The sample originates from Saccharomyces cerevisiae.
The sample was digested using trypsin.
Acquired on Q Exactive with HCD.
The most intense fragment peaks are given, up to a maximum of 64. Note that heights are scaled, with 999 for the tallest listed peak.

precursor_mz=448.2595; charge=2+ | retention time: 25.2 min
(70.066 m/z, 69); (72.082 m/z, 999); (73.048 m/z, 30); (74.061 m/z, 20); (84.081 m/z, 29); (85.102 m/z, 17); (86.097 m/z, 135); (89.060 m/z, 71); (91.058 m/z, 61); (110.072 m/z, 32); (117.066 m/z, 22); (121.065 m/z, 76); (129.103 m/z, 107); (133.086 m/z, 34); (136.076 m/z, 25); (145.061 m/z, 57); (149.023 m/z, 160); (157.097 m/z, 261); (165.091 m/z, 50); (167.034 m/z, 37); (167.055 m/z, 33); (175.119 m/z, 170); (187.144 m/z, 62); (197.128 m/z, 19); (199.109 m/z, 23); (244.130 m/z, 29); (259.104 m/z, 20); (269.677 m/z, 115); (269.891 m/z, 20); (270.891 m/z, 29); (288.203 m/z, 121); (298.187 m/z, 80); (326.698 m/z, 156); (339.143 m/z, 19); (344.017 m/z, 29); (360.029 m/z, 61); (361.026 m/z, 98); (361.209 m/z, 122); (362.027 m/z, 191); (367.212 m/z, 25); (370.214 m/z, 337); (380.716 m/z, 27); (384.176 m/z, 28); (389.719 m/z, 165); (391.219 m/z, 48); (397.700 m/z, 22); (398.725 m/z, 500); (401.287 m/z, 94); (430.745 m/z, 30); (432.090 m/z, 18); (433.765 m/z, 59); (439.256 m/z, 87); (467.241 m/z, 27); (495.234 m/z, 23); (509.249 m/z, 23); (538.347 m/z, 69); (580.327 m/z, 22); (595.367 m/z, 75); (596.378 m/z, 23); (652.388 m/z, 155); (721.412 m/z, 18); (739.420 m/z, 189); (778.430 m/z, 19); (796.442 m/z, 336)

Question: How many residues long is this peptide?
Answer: A total of 9 residues.

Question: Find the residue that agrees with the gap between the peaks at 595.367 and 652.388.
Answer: Peak-to-peak difference 57.021; matches glycine (G), residue mass 57.021.

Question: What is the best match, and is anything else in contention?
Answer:
#1 VGSGGHILR	0.99

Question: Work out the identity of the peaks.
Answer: 175.119 -> y(1), 288.203 -> y(2), 401.287 -> y(3), 538.347 -> y(4), 269.677 -> y(4) 2+, 595.367 -> y(5), 298.187 -> y(5) 2+, 652.388 -> y(6), 326.698 -> y(6) 2+, 739.420 -> y(7), 370.214 -> y(7) 2+, 796.442 -> y(8), 398.725 -> y(8) 2+, 157.097 -> b(2), 244.130 -> b(3), 495.234 -> b(6), 778.430 -> y(8)-H2O, 389.719 -> y(8)-H2O 2+, 129.103 -> a(2), 439.256 -> p-H2O 2+, 117.066 -> internal GS-CO, 145.061 -> internal GS, 259.104 -> internal GSGG, 339.143 -> internal SGGH, 72.082 -> immonium V, 86.097 -> immonium L/I, 110.072 -> immonium H